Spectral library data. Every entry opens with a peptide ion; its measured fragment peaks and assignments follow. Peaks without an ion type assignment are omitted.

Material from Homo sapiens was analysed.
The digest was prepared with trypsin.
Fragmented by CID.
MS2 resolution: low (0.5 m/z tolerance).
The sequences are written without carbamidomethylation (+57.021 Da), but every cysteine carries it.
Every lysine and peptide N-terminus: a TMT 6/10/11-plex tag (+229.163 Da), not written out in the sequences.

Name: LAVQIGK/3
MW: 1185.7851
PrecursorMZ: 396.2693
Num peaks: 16
273.82 47 y3++
321.30 82 b4++
337.88 8 y4++
376.35 18 y1
377.93 100 b5++
387.34 3 y5++
406.35 13 b6++
414.33 6 b2
433.29 95 y2
434.24 18 y2 isotope
513.30 20 b3
514.21 6 b3 isotope
546.37 48 y3
547.47 7 y3 isotope
641.37 61 b4
642.44 15 b4 isotope
Chance of being right: 0.99